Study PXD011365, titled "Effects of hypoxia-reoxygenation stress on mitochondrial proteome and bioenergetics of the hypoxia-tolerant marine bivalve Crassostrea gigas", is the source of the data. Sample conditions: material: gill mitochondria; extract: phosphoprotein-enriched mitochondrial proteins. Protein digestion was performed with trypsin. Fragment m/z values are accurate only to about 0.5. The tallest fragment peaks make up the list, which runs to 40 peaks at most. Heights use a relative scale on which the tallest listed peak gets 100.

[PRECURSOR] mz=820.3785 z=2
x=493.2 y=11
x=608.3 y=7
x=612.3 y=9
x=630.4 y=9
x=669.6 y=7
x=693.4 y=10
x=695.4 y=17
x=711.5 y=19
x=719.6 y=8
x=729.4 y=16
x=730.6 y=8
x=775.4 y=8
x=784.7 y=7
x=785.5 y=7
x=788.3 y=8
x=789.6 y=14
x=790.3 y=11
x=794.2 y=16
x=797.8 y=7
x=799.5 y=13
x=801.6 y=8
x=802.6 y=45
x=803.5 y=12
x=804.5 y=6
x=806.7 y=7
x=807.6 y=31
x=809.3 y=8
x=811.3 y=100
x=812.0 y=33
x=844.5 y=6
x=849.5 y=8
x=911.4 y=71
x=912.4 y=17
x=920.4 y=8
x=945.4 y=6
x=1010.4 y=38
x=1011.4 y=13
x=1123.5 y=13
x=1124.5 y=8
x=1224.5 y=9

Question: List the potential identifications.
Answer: AWGTTLVSESDSGSSR 0.99

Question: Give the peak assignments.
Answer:
ion	m/z
y5	493.2
y6	608.3
b6-H2O	612.3
b6	630.4
y7	695.4
b7-H2O	711.5
b7	729.4
b7 iso1	730.6
precursor-H2O++	811.3
y9	911.4
y9 iso1	912.4
b9	945.4
y10	1010.4
y10 iso1	1011.4
y11	1123.5
y11 iso1	1124.5
y12	1224.5

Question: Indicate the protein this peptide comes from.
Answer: GEM-interacting protein (CGI_10014639, K1Q9R3), residues 637 to 652; the same sequence is also encoded elsewhere (other genes: 6).